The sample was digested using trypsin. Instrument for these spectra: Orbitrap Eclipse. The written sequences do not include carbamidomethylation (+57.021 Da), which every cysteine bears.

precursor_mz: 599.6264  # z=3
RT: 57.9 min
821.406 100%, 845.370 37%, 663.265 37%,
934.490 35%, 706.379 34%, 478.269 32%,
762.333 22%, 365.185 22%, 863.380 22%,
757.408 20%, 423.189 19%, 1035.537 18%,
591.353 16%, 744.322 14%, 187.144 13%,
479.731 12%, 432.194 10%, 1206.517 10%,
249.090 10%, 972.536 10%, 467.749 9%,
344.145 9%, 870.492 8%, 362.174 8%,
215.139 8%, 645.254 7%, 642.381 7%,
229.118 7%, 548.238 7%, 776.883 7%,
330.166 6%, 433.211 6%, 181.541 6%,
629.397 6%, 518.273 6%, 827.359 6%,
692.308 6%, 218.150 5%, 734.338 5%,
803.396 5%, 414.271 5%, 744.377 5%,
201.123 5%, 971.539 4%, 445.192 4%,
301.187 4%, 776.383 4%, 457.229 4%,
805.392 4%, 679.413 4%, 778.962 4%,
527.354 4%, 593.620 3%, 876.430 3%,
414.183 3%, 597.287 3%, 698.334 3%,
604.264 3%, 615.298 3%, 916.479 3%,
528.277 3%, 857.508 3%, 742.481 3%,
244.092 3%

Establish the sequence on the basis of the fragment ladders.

Neutral mass 1795.857 Da (precursor m/z 599.6264, 3+).

From a start of water plus a proton (19.018), the y ions read from the C-terminal end:
y2 218.150: +199.132 = possibly A + K
y3 365.185: +147.035 = M(+15.99)
y4 478.269: +113.084 = L/I
y5 591.353: +113.084 = L/I
y6 706.379: +115.026 = D
y7 821.406: +115.027 = D
y8 934.490: +113.084 = L/I
y9 1035.537: +101.047 = T
Last y ion to MH+: 761.33 = residues left unassigned

b series, N-terminal residue first, counted from a proton (1.007):
b2 249.090: +248.083 = possibly M(+15.99) + T
b3 362.174: +113.084 = L/I
b4 433.211: +71.037 = A
b5 548.238: +115.027 = D
b6 663.265: +115.027 = D
b7 762.333: +99.068 = V
b8 863.380: +101.047 = T
b 1206.517: +343.137 = residues left unassigned

Partial sequence: [248.083 Da]LADDVTLDDLLM(+15.99)[199.132 Da]. Leu and Ile weigh the same, so both are written L.

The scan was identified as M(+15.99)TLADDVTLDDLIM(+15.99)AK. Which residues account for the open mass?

M(+15.99)T weighs 248.083, for the gap of 248.083.
AK weighs 199.132, for the gap of 199.132.
Peptide mass: 1795.858 Da (calculated).

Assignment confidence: confident
Matched peaks: {"187.14": "internal-TL-CO", "201.12": "y2-NH3", "215.14": "internal-TL", "218.15": "y2", "229.12": "internal-LD", "249.09": "b2", "301.19": "y3-CH4SO", "330.17": "internal-TLD", "344.15": "internal-LDD", "362.17": "b3", "365.19": "y3", "414.27": "y4-CH4SO", "433.21": "b4", "445.19": "internal-TLDD", "457.23": "internal-LDDL", "467.75": "y8++", "478.27": "y4", "518.27": "y9++", "527.35": "y5-CH4SO", "548.24": "b5", "591.35": "y5", "593.62": "prec-H2O+++", "642.38": "y6-CH4SO", "645.25": "b6-H2O", "663.27": "b6", "698.33": "b7-CH4SO", "706.38": "y6", "734.34": "a7", "744.32": "b7-H2O", "757.41": "y7-CH4SO", "762.33": "b7", "803.40": "y7-H2O", "821.41": "y7", "845.37": "b8-H2O", "863.38": "b8", "870.49": "y8-CH4SO", "916.48": "y8-H2O", "934.49": "y8", "971.54": "y9-CH4SO", "1035.54": "y9", "1206.52": "b11"}